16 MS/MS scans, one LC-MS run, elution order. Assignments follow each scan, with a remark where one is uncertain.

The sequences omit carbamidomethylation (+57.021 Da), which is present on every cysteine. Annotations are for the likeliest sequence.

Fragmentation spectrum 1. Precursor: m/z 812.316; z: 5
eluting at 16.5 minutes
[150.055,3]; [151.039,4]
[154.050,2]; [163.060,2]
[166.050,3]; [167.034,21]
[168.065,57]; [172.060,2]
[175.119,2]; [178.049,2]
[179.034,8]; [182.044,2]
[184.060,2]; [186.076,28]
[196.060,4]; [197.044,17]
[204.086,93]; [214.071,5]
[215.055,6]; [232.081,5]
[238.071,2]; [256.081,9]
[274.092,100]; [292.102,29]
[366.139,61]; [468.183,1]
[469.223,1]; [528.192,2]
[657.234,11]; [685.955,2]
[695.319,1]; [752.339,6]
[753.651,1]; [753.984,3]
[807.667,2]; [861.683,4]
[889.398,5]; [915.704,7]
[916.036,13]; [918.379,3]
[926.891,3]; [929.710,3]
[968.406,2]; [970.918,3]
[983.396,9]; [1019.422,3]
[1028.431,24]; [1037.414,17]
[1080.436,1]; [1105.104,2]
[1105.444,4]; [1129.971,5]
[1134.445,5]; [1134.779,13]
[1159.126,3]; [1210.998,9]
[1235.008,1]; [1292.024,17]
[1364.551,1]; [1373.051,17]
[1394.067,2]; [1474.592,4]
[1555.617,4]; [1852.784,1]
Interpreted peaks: none made
Top candidate: unknown
Precursor neutral mass: 4056.544 Da

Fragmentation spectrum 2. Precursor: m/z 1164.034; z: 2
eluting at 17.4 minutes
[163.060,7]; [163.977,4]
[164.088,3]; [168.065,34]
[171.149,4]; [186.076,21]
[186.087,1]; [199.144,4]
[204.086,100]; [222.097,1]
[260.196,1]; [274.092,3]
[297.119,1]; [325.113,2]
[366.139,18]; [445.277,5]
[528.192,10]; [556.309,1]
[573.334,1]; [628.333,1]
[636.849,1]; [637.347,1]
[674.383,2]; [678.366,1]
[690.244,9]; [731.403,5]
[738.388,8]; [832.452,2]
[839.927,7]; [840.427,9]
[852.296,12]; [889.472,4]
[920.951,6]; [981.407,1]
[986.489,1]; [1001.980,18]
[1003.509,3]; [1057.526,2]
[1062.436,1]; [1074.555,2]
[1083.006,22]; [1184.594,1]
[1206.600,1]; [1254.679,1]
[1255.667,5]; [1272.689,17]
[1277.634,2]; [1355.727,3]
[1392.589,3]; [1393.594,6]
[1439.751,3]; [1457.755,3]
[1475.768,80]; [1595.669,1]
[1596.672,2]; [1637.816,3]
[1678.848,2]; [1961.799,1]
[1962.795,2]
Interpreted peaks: 168.065: oxonium HexNAc-2H2O | 171.149: a2 | 186.076: oxonium HexNAc-H2O | 186.087: internal AN | 199.144: b2 | 204.086: oxonium HexNAc | 260.196: y2 | 366.139: oxonium HexHexNAc | 445.277: y4 | 528.192: oxonium Hex2HexNAc | 556.309: y5-NH3 | 573.334: y5 | 636.849: Y0(2+) | 637.347: Y0(2+)+i | 674.383: y6 | 731.403: y7 | 738.388: Y1(2+) | 832.452: y8 | 839.927: Y2(2+) | 840.427: Y2(2+)+i | 889.472: y9 | 920.951: Y3(2+) | 986.489: y10-NH3 | 1001.980: Y4(2+) | 1003.509: y10 | 1057.526: y11-NH3 | 1074.555: y11 | 1083.006: Y5(2+) | 1272.689: Y0 | 1475.768: Y1 | 1678.848: Y2
Top candidate: VVAN[+1054.3700]GTGTQGQLK - 0.90
Elemental formula: C93H159N19O49
Monoisotopic mass: 2326.0534 Da
Explained intensity: 82%
Precursor neutral mass: 2326.053 Da
Residues whose order the peaks leave open: G10-Q11, L12-K13

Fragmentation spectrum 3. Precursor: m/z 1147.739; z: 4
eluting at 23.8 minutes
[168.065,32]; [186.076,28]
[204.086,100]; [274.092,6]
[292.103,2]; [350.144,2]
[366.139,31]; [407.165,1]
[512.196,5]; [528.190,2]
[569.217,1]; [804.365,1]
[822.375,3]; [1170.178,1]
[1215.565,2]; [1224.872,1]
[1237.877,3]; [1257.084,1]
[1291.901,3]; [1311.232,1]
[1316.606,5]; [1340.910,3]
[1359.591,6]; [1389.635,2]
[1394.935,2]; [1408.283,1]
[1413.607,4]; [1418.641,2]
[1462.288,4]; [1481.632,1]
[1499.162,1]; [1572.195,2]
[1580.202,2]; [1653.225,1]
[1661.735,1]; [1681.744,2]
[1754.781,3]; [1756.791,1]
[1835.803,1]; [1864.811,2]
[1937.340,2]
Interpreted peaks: none made
Top candidate: unidentified
Precursor neutral mass: 4586.927 Da

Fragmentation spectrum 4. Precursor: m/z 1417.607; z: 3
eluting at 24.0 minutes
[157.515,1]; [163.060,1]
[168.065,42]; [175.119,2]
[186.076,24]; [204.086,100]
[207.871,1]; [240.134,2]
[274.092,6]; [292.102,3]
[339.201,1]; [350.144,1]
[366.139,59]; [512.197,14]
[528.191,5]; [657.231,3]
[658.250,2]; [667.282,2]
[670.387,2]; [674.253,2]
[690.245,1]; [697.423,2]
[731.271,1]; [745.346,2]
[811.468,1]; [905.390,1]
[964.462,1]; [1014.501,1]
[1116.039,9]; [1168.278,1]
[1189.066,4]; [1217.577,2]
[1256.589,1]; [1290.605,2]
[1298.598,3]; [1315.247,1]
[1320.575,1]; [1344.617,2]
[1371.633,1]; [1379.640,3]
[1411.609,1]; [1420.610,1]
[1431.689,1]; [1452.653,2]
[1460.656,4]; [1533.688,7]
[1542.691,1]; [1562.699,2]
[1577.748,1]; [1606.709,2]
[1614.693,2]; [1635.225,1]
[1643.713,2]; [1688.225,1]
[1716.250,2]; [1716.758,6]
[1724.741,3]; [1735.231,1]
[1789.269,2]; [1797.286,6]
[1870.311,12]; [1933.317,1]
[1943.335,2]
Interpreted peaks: 168.065: oxonium HexNAc-2H2O | 175.119: y1 | 186.076: oxonium HexNAc-H2O | 204.086: oxonium HexNAc | 240.134: b3-H2O | 274.092: oxonium NeuAc-H2O | 292.102: oxonium NeuAc | 339.201: b4-H2O | 366.139: oxonium HexHexNAc | 512.197: oxonium HexHexNAcFuc | 528.191: oxonium Hex2HexNAc | 657.231: oxonium HexHexNAcNeuAc | 667.282: y6 | 697.423: b7 | 811.468: b8 | 905.390: y8 | 1014.501: Y0(2+) | 1116.039: Y1(2+) | 1189.066: Y1+Fuc(2+) | 1217.577: Y2(2+) | 1290.605: Y2+Fuc(2+) | 1298.598: Y3(2+) | 1379.640: Y4(2+) | 1460.656: Y5(2+)
Top candidate: VASVININPN[+2221.7878]TTHSTGSCR selected as M+1 - 0.90
Elemental formula: C167H277N33O92S
Monoisotopic mass: 4248.7732 Da
Explained intensity: 78%
Precursor neutral mass: 4249.799 Da (M+1 peak)
Residues whose order the peaks leave open: V1-I7, P9-T11, T12-H13, S14-C18

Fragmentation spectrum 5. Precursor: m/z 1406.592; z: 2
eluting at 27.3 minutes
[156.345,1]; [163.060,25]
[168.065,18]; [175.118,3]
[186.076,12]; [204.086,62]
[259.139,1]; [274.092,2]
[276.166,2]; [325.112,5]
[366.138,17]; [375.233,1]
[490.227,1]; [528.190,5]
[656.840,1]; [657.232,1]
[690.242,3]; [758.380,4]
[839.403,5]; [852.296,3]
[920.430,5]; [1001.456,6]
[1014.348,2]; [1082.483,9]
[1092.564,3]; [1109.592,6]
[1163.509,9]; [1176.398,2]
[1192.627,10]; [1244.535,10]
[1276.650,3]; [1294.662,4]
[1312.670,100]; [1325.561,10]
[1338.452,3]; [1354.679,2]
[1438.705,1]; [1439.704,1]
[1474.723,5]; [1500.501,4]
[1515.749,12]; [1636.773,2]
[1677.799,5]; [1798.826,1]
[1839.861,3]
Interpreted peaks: 168.065: oxonium HexNAc-2H2O | 175.118: y1 | 186.076: oxonium HexNAc-H2O | 204.086: oxonium HexNAc | 259.139: y2-NH3 | 276.166: y2 | 366.138: oxonium HexHexNAc | 375.233: y3 | 490.227: b5-H2O | 528.190: oxonium Hex2HexNAc | 656.840: Y1(2+) | 758.380: Y2(2+) | 839.403: Y3(2+) | 920.430: Y4(2+) | 1001.456: Y5(2+) | 1109.592: Y0 | 1312.670: Y1 | 1515.749: Y2 | 1677.799: Y3 | 1839.861: Y4
Top candidate: GSLSYLN[+1702.5813]VTR - 0.90
Elemental formula: C112H186N16O66
Monoisotopic mass: 2811.1690 Da
Explained intensity: 69%
Precursor neutral mass: 2811.169 Da
Residues whose order the peaks leave open: G1-N7

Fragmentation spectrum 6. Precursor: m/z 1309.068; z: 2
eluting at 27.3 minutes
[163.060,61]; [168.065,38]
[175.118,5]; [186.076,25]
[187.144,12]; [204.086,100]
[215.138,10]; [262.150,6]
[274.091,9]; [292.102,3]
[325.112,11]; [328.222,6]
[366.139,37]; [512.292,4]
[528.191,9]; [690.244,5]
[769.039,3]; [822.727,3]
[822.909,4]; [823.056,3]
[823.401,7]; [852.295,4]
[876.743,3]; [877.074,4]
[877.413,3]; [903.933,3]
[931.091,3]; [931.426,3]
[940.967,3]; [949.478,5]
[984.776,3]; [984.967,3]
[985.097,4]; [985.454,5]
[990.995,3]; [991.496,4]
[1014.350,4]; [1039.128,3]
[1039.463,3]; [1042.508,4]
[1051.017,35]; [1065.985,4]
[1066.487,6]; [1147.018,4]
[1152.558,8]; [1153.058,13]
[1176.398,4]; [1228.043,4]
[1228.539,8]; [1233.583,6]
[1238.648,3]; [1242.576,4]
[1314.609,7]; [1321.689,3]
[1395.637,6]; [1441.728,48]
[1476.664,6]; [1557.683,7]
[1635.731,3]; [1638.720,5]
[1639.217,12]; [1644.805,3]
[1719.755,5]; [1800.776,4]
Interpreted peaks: none made
Top candidate: not identified
Precursor neutral mass: 2616.121 Da

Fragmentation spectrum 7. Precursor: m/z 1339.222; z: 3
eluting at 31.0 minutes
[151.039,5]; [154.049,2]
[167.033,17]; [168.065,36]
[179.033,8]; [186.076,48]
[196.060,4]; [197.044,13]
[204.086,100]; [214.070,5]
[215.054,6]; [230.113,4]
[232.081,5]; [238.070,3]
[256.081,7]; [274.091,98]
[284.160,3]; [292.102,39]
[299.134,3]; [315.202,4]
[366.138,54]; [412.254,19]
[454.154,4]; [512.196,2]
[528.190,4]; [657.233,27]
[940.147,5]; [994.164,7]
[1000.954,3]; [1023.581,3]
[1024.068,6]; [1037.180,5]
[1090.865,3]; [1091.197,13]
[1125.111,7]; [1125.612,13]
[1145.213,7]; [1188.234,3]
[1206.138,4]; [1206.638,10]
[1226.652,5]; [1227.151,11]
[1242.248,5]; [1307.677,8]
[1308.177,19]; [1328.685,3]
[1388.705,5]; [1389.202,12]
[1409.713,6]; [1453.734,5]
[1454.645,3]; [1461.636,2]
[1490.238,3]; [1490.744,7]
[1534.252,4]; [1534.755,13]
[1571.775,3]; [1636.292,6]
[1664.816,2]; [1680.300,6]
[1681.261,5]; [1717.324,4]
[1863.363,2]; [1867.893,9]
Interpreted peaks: none made
Top candidate: no reliable match
Precursor neutral mass: 4014.644 Da

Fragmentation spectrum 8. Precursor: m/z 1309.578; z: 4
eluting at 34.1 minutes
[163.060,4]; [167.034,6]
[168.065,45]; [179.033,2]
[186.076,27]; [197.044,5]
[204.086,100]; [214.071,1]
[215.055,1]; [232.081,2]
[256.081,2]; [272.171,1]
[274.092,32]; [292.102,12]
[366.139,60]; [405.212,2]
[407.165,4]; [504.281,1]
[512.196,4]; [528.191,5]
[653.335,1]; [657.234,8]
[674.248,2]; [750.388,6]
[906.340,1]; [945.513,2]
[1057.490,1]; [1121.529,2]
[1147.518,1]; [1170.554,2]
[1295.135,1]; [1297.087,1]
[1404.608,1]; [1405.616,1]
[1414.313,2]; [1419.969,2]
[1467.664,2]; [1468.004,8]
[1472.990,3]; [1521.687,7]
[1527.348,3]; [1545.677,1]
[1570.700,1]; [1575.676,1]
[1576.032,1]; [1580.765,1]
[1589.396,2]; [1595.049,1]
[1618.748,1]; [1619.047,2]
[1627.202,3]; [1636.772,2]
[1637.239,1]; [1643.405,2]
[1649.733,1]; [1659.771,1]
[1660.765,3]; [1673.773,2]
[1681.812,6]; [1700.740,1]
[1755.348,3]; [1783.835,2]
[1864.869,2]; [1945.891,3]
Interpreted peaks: none made
Top candidate: not identified
Precursor neutral mass: 5234.283 Da

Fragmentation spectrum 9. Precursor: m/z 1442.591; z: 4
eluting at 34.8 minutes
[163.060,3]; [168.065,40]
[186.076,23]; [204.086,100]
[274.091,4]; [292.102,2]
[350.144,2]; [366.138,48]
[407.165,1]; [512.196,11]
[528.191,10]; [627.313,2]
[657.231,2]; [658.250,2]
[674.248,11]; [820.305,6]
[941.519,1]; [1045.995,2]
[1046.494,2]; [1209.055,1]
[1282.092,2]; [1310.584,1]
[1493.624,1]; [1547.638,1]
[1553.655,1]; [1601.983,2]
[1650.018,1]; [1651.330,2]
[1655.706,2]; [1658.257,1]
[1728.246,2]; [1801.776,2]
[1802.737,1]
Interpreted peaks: none made
Top candidate: none found
Precursor neutral mass: 5766.335 Da

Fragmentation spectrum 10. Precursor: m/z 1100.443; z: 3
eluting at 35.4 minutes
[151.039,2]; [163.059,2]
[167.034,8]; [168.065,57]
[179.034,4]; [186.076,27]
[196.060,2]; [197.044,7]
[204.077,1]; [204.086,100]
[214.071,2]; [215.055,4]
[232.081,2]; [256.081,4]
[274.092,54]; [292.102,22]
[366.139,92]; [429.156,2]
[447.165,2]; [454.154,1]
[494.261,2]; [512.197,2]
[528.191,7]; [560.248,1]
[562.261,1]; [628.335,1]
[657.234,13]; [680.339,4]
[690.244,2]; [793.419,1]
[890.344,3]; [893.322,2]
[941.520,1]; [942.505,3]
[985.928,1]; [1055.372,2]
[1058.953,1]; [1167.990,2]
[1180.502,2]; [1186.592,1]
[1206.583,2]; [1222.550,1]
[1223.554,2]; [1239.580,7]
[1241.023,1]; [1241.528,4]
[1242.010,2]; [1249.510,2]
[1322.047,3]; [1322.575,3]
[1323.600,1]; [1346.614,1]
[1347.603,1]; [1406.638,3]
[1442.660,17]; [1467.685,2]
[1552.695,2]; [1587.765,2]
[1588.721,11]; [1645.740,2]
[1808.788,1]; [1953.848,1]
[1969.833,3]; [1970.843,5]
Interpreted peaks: 168.065: oxonium HexNAc-2H2O | 186.076: oxonium HexNAc-H2O | 204.086: oxonium HexNAc | 274.092: oxonium NeuAc-H2O | 292.102: oxonium NeuAc | 366.139: oxonium HexHexNAc | 429.156: b4-H2O | 447.165: b4 | 494.261: y4 | 512.197: oxonium HexHexNAcFuc | 528.191: oxonium Hex2HexNAc | 560.248: b5 | 657.234: oxonium HexHexNAcNeuAc | 680.339: y5 | 793.419: y6 | 1239.580: Y0 | 1442.660: Y1 | 1588.721: Y1+Fuc | 1645.740: Y2 | 1969.833: Y4 | 1970.843: Y4+i
Top candidate: N[+2059.7349]CTAIWEAFK - 0.90
Elemental formula: C135H211N19O73S
Monoisotopic mass: 3298.3103 Da
Explained intensity: 81%
Precursor neutral mass: 3298.307 Da
Residues whose order the peaks leave open: N1-A4, E7-K10

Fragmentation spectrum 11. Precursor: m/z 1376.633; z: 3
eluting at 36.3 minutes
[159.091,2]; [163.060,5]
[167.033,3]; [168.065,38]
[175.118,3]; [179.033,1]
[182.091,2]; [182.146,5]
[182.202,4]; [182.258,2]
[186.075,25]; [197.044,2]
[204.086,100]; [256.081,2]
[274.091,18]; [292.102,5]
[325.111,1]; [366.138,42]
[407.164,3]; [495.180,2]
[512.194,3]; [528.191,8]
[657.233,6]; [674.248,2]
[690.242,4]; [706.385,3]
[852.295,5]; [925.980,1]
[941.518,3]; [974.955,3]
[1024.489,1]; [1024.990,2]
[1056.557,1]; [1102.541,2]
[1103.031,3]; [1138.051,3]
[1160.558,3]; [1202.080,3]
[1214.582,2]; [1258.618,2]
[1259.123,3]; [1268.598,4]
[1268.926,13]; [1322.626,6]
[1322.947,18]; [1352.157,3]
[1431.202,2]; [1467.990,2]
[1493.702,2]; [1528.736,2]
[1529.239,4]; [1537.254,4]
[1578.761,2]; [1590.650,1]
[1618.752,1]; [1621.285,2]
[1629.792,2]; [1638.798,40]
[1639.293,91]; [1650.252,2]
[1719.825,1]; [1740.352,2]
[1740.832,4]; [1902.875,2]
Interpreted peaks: 159.091: W immonium | 168.065: oxonium HexNAc-2H2O | 175.118: y1 | 186.075: oxonium HexNAc-H2O | 204.086: oxonium HexNAc | 366.138: oxonium HexHexNAc | 528.191: oxonium Hex2HexNAc | 706.385: y6 | 974.955: y17(2+) | 1024.489: y18(2+) | 1024.990: y18(2+)+i | 1056.557: y9-NH3 | 1102.541: y20(2+) | 1138.051: y21(2+) | 1160.558: Y2(3+) | 1202.080: y22(2+) | 1214.582: Y3(3+) | 1258.618: y23(2+) | 1259.123: y23(2+)+i | 1268.598: Y4(3+) | 1268.926: Y4(3+)+i | 1537.254: Y0(2+) | 1638.798: Y1(2+) | 1639.293: Y1(2+)+i
Top candidate: VNGTWLQAGVVSWGEGCAQPNRPGIYTR plus an N-glycan near 1054 Da; its composition is open - 0.90
Precursor neutral mass: 4126.877 Da

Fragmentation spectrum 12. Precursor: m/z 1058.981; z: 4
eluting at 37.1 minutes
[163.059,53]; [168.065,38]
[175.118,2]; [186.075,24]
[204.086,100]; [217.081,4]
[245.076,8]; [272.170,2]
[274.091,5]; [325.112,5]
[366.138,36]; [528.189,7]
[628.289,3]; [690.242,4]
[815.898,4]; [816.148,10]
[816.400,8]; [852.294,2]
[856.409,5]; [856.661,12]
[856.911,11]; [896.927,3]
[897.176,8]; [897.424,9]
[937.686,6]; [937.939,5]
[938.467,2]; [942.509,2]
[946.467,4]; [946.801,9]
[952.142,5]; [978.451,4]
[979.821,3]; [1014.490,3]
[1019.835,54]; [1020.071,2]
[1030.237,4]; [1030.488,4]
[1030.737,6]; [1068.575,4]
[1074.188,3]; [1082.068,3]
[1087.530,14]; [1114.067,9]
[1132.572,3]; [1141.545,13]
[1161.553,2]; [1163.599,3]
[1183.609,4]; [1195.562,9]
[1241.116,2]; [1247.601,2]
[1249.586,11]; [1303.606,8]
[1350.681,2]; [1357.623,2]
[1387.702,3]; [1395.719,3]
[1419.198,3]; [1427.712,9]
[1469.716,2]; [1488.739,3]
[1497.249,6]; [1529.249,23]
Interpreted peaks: 168.065: oxonium HexNAc-2H2O | 175.118: y1 | 186.075: oxonium HexNAc-H2O | 204.086: oxonium HexNAc | 217.081: a2 | 245.076: b2 | 272.170: y2 | 366.138: oxonium HexHexNAc | 528.189: oxonium Hex2HexNAc | 628.289: b6 | 815.898: Y2(4+) | 816.148: Y2(4+)+i | 816.400: Y2(4+)+2i | 856.409: Y3(4+) | 856.661: Y3(4+)+i | 856.911: Y3(4+)+2i | 896.927: b17-NH3(2+) | 946.467: y7 | 952.142: Y0(3+) | 1019.835: Y1(3+) | 1068.575: y9-CH4SO | 1082.068: y19-CH4SO(2+) | 1087.530: Y2(3+) | 1114.067: y19(2+) | 1132.572: y9 | 1141.545: Y3(3+) | 1163.599: y20(2+) | 1195.562: Y4(3+) | 1247.601: y10 | 1427.712: Y0(2+) | 1529.249: Y1(2+)
Top candidate: DEIGNVSTSHLLILDDSVEM[+15.9949]EIRPR with an N-glycan of about 1378 Da, composition not settled - 0.90
Precursor neutral mass: 4231.895 Da

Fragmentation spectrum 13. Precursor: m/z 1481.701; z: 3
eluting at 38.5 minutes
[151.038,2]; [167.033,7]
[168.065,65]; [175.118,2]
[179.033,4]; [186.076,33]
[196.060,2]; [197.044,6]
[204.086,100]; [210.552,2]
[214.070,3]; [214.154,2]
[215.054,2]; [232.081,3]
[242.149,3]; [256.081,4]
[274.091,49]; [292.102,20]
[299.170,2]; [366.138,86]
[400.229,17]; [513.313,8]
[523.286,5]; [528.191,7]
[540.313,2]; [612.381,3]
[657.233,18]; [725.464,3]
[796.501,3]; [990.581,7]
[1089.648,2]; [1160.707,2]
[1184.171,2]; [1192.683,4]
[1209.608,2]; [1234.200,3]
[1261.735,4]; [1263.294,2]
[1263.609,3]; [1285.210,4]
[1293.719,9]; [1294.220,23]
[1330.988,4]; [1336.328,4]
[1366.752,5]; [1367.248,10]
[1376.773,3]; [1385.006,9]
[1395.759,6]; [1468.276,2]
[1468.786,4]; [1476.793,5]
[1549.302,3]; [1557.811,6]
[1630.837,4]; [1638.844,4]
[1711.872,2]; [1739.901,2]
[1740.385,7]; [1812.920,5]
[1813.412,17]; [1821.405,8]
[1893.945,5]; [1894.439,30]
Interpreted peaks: 168.065: oxonium HexNAc-2H2O | 175.118: y1 | 186.076: oxonium HexNAc-H2O | 204.086: oxonium HexNAc | 214.154: a2 | 242.149: b2 | 274.091: oxonium NeuAc-H2O | 292.102: oxonium NeuAc | 299.170: internal INA | 366.138: oxonium HexHexNAc | 400.229: y4 | 513.313: y5 | 523.286: b5-NH3 | 528.191: oxonium Hex2HexNAc | 540.313: b5 | 612.381: y6 | 657.233: oxonium HexHexNAcNeuAc | 725.464: y7 | 796.501: y8 | 990.581: y10 | 1089.648: y11 | 1261.735: y13 | 1293.719: Y1(2+) | 1294.220: Y1(2+)+i | 1366.752: Y1+Fuc(2+) | 1367.248: Y1+Fuc(2+)+i | 1468.276: Y2+Fuc(2+) | 1468.786: Y2+Fuc(2+)+i
Top candidate: QLINALQIN[+2059.7349]NTAVGHALVLPAGR - 0.90
Elemental formula: C184H308N38O87
Monoisotopic mass: 4442.0845 Da
Explained intensity: 73%
Precursor neutral mass: 4442.081 Da
Residues whose order the peaks leave open: Q1-L2, I3-A5, L6-N10, T11-A12, G14-H15, P20-G22

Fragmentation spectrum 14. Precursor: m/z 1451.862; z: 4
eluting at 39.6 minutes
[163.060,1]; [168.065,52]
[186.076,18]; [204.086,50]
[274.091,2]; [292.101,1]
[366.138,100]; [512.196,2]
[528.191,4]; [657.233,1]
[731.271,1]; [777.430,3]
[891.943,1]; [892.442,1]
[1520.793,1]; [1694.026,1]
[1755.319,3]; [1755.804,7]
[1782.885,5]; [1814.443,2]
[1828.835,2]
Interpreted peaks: none made
Top candidate: no confident match
Precursor neutral mass: 5803.419 Da

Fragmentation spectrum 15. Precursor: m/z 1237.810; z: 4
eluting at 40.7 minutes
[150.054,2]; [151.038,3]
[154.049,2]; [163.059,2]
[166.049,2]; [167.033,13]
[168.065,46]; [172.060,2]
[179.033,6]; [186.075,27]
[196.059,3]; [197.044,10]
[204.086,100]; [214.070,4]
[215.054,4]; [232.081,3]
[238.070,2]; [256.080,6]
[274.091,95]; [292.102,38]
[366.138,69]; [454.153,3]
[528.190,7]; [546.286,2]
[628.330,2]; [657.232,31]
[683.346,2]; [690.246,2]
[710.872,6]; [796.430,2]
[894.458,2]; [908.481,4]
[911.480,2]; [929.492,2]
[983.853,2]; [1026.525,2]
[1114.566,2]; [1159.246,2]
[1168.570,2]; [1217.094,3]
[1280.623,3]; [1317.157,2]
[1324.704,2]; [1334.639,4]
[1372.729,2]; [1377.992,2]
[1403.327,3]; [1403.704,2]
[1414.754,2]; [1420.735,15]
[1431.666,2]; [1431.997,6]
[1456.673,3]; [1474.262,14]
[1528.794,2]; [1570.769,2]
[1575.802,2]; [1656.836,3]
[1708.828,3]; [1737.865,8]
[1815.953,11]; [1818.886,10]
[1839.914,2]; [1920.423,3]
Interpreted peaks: none made
Top candidate: unassigned
Precursor neutral mass: 4947.211 Da

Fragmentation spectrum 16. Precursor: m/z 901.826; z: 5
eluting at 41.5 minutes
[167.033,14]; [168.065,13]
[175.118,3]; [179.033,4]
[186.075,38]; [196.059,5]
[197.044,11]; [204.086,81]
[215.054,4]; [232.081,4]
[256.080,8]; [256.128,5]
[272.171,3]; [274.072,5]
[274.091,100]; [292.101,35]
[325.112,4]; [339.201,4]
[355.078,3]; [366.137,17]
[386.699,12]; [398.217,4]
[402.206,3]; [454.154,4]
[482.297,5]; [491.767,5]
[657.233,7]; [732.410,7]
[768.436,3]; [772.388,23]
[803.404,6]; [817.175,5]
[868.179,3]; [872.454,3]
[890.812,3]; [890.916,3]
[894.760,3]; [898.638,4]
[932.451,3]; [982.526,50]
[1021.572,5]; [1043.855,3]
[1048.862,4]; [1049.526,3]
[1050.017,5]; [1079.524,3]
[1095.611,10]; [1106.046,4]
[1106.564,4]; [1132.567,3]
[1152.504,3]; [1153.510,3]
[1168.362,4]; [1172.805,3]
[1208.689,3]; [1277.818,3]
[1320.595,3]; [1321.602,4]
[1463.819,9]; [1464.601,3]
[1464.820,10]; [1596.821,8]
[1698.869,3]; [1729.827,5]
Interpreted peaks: none made
Top candidate: no peptide assigned
Precursor neutral mass: 4504.094 Da

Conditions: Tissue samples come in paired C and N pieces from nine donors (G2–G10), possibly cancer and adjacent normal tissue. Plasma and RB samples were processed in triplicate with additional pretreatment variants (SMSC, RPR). The peptides come from proteins digested with trypsin. Frag. method: HCD.